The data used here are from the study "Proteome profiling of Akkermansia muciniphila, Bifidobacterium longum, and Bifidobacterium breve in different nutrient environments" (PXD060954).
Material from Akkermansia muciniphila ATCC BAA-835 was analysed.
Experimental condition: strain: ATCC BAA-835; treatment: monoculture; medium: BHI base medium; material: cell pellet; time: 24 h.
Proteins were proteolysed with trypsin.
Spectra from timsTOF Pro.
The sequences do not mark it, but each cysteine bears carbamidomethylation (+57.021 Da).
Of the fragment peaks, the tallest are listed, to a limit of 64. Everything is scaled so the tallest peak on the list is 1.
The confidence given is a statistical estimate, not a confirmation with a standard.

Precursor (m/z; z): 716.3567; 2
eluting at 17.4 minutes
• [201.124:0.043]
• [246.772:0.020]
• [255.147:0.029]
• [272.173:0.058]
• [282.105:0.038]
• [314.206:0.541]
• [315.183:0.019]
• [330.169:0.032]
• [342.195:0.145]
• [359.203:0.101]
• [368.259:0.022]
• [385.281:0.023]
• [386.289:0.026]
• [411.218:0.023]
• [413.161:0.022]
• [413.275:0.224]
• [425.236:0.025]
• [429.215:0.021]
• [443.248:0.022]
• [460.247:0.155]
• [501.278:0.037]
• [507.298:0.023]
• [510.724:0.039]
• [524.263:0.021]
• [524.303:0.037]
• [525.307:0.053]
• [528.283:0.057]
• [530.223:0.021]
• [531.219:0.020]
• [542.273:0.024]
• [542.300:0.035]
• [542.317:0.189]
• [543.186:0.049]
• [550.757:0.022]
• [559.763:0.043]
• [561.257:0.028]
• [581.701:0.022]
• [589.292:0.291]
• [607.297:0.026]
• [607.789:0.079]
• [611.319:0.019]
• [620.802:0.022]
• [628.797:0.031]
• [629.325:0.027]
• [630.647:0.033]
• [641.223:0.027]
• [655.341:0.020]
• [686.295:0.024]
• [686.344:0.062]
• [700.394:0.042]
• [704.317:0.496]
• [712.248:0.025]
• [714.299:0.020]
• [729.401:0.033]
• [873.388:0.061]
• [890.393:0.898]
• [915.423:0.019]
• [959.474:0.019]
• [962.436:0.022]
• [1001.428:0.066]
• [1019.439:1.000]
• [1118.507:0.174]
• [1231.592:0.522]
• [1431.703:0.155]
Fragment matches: 272.173 -> y2, 359.203 -> y3, 460.247 -> y4, 589.292 -> y5, 704.317 -> y6, 890.393 -> y7, 1019.439 -> y8, 1118.507 -> y9, 559.763 -> y9^2, 1231.592 -> y10, 201.124 -> b2, 314.206 -> b3, 413.275 -> b4, 542.317 -> b5, 255.147 -> y2-NH3, 1001.428 -> y8-H2O, 550.757 -> y9-H2O^2, 607.297 -> y10-H2O^2, 607.789 -> y10-NH3^2, 524.303 -> b5-H2O, 385.281 -> a4, 1431.703 -> precursor, 528.283 -> int. LVEW, 530.223 -> int. VEWD
Candidate: TVLVEWDETSPR (confident, 99%)
Mods: none
Elemental formula: C63H98N16O22
Theoretical neutral mass: 1430.7042 Da
Protein: Glycosyl hydrolase family 109 protein 1 (Amuc_0017, B2UL75)
Taxon: Akkermansia muciniphila